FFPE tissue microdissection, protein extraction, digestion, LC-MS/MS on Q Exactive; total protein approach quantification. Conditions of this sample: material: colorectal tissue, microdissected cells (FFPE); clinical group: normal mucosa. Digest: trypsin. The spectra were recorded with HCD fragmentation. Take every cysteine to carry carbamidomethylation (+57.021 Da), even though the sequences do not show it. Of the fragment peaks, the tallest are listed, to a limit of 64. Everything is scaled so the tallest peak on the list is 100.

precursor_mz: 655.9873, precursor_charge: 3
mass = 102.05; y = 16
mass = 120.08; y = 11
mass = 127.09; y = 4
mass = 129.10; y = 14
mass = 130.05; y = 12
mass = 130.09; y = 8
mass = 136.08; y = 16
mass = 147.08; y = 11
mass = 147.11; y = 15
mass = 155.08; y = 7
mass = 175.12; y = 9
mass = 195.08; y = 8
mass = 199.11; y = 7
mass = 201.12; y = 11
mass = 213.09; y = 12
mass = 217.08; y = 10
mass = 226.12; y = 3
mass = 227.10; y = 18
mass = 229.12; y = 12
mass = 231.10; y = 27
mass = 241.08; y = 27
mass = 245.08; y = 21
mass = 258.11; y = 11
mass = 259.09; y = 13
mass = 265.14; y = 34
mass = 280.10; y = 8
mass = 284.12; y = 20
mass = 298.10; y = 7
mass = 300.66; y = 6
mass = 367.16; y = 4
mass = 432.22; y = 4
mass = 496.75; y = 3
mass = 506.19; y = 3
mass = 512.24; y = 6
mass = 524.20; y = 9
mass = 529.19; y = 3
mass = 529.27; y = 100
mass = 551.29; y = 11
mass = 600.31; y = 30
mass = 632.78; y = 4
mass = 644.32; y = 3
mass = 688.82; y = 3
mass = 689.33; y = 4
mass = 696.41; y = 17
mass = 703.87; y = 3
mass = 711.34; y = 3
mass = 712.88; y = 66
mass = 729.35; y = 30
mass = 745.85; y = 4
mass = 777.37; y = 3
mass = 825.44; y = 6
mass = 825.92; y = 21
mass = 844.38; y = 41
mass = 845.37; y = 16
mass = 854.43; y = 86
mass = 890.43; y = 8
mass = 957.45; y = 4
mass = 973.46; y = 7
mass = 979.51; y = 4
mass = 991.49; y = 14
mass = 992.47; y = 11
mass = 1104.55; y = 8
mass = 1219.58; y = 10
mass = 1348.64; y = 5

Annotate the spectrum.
{"102.05": "a1", "127.09": "int GP-CO", "155.08": "int GP", "175.12": "y1", "199.11": "int PE-CO", "201.12": "int ID-CO", "217.08": "int DE-CO", "226.12": "int PQ", "227.10": "int PE", "229.12": "int ID", "231.10": "a2", "241.08": "b2-H2O", "245.08": "int DE", "258.11": "int QE", "259.09": "b2", "265.14": "y4++", "284.12": "int EGP", "298.10": "b3-H2O", "300.66": "y5++", "432.22": "y3", "512.24": "y4-NH3", "524.20": "b5-H2O", "529.27": "y4", "600.31": "y5", "696.41": "int PRLTID", "703.87": "y12-H2O++", "711.34": "y6-H2O", "712.88": "y12++", "729.35": "y6", "825.92": "y14++", "844.38": "y7", "854.43": "y15++", "890.43": "b8-H2O", "957.45": "y8", "991.49": "b9-H2O", "992.47": "b9-NH3", "1104.55": "b10-H2O", "1219.58": "b11-H2O", "1348.64": "b12-H2O"}

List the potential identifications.
EEGPEPRLTIDEAPQER
Estimated confidence: 0.99
Other possibilities: none close

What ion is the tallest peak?
At m/z 529.27 the ion is y4, which denotes the last 4 residues (PQER), charge 1+.

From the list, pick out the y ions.
y1, y3, y4, y5, y6, y7, y8, y12, y14 and y15.